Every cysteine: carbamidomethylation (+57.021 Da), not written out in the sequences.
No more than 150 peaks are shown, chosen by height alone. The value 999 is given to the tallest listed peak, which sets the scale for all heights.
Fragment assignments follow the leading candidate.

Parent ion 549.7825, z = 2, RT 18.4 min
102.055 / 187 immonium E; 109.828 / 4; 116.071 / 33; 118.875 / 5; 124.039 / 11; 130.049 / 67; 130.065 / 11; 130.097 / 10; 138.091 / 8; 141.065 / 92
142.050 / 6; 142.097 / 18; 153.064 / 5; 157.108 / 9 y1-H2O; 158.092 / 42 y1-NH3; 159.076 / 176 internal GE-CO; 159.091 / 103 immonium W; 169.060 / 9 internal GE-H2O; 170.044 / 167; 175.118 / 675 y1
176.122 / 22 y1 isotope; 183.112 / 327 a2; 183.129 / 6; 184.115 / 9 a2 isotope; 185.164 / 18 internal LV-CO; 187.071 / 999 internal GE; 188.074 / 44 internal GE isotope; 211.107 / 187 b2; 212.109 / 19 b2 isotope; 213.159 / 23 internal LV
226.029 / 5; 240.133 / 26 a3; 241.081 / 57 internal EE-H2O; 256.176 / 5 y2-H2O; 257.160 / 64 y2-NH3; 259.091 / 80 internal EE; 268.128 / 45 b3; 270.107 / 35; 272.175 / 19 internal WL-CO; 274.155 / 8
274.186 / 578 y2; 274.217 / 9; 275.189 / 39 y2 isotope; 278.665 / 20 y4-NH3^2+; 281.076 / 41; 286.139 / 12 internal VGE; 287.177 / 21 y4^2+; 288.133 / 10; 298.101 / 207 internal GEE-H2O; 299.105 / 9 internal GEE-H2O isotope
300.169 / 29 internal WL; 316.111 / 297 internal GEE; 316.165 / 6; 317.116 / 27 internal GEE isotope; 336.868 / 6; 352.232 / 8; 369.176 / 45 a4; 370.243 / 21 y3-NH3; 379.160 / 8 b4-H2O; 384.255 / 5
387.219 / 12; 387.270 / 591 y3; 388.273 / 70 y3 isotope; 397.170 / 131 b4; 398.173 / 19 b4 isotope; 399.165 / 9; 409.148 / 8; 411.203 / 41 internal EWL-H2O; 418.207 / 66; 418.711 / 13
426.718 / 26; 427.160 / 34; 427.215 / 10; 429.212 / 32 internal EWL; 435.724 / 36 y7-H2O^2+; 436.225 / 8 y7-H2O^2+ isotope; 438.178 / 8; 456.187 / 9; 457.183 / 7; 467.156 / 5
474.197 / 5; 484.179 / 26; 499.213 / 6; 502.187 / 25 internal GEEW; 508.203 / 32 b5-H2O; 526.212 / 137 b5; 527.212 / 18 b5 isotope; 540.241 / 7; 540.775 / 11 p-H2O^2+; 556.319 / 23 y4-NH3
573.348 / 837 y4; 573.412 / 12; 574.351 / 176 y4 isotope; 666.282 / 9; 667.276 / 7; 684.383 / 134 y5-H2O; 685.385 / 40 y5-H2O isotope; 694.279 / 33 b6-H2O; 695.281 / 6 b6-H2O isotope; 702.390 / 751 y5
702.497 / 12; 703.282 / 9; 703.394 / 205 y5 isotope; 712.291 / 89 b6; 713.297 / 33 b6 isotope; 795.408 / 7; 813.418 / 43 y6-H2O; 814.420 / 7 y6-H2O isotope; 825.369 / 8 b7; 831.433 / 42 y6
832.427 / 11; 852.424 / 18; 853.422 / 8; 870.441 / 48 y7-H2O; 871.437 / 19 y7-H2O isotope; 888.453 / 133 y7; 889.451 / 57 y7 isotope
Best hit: (-17.03)-QVGEEWLVR - 0.99
Mods: cyclisation to pyroglutamate on the N-terminus
Molecular formula: C50H75N13O15
Calculated mass: 1097.5506 Da
Bonds covered: 7 of 8
Order taken from the database: Q1-V2

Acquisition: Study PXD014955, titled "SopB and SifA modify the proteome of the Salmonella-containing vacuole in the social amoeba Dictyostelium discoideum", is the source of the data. The study's record names Dictyostelium discoideum and Salmonella enterica subsp. enterica serovar Typhimurium str. 14028S. Sample details: fraction: gel slice 3. The digestion used trypsin. Tandem mass spectra were obtained on Q Exactive by means of HCD fragmentation.